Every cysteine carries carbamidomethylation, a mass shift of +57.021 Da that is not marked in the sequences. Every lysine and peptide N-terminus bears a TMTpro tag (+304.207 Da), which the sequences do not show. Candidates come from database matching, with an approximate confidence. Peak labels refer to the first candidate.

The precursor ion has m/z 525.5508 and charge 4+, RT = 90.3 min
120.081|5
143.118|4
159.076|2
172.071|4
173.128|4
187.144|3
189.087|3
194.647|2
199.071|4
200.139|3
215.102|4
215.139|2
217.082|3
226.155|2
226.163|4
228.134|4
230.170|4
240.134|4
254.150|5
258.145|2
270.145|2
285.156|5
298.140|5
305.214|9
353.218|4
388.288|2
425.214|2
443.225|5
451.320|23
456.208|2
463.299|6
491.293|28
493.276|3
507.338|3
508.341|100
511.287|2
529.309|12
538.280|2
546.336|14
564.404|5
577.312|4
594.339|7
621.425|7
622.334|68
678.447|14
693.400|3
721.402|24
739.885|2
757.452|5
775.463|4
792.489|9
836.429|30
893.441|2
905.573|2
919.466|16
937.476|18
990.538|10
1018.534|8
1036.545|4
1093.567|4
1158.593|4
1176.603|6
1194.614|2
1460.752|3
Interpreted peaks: internal-GT 159.076, internal-NG 172.071, internal-TL-CO 187.144, internal-DT-CO 189.087, internal-DT-H2O 199.071, internal-LN-CO 200.139, internal-VD 215.102, internal-TL 215.139, internal-DT 217.082, y1++ 226.163, internal-LN 228.134, internal-TVG-H2O 240.134, internal-TVG 258.145, internal-LNG 285.156, cleaved tag 305.214, y1 451.320, a1 463.299, b1 491.293, y2 508.341, a2 594.339, y3 621.425, b2 622.334, y4 678.447, b3 721.402, y5-NH3 775.463, y5 792.489, b4 836.429, y6 905.573, b5-H2O 919.466, b5 937.476, b6-H2O 1018.534, b6 1036.545, b7 1093.567, b8-H2O 1176.603, b8 1194.614, b11-H2O 1460.752
Proposed sequence: WMVDTVGTLNGLGK
Confidence: 0.99
Next best: -
Modified residues: only the fixed ones; Calculated monoisotopic mass: 2098.1742 Da; Share of listed intensity explained: 78%; Backbone bonds with an ion: 13 of 13; Source protein: Solute carrier family 7, member 14 (Slc7a14, D3ZSU3); Species: Rattus norvegicus; Neutral mass: 2098.174 Da; Order taken from the database: none

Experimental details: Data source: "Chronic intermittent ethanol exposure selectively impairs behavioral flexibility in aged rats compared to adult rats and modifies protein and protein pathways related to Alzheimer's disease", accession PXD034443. The sample under study is from Rattus norvegicus. Recorded for this sample: material: hippocampus; time: young adult (8 weeks old at start); tmt mix: ethanol gavage and water gavage rats; fraction: 18. Digestion protease: trypsin. The measurements were made on Q Exactive HF.